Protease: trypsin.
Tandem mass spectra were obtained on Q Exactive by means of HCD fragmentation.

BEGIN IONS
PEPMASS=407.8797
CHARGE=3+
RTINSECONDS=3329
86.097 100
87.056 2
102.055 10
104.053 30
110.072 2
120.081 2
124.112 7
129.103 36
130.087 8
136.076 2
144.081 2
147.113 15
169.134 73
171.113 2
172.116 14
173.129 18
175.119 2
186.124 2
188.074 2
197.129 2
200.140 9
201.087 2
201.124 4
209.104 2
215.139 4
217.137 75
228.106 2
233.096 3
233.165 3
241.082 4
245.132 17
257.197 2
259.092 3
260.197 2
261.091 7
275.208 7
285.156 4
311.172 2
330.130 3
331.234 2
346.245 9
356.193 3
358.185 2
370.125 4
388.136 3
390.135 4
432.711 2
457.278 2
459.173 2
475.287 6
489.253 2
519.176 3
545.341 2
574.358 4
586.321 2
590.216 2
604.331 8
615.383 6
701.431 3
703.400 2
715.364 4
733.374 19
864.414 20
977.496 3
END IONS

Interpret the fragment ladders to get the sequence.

Precursor m/z 407.8797, charge 3+, neutral mass 1220.617 Da.

Reading the y ions from the C-terminus, with water plus a proton (19.018) as the start:
y1 147.113: +128.095 = K
y2 275.208: +128.095 = K
y3 346.245: +71.037 = A
y4 475.287: +129.042 = E
y5 604.331: +129.044 = E
y6 733.374: +129.043 = E
y7 864.414: +131.040 = M
y8 977.496: +113.082 = L/I
Step from the final y ion to the whole peptide (MH+): 244.13 = a gap that may be F + P, or L/I + M (this step gives no order)

b series, N-terminal residue first, counted from a proton (1.007):
b2 245.132: +244.125 = a gap that may be F + P, or L/I + M (this step gives no order)
b4 489.253: +244.121 = a gap that may be F + P, or L/I + M (this step gives no order)

Putting the steps together: <gap 244.125>LMEEEAKK. This is not a full sequence. L stands for leucine or isoleucine, which have the same mass.

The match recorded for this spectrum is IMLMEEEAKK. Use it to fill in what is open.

IM weighs 244.125, for the gap of 244.125.
The peptide's calculated mass is 1220.614 Da.

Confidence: 99%
Ion assignments: y1 147.113 | y2 275.208 | y3 346.245 | y4 475.287 | y5 604.331 | y6 733.374 | y7 864.414 | y7++ 432.711 | y8 977.496 | b2 245.132 | b4 489.253 | y1-H2O 129.103 | y1-NH3 130.087 | y2-H2O 257.197 | y4-H2O 457.278 | y5-H2O 586.321 | y6-H2O 715.364 | y6-H2O++ 358.185 | a2 217.137 | int. AK 200.140 | int. EA 201.087 | int. ME-CO 233.096 | int. EE-H2O 241.082 | int. EE 259.092 | int. ME 261.091 | int. EEA 330.130 | int. EEE-H2O 370.125 | int. EEE 388.136 | int. MEE 390.135 | int. EEEA 459.173 | int. MEEE 519.176 | imm L/I 86.097 | imm E 102.055 | imm M 104.053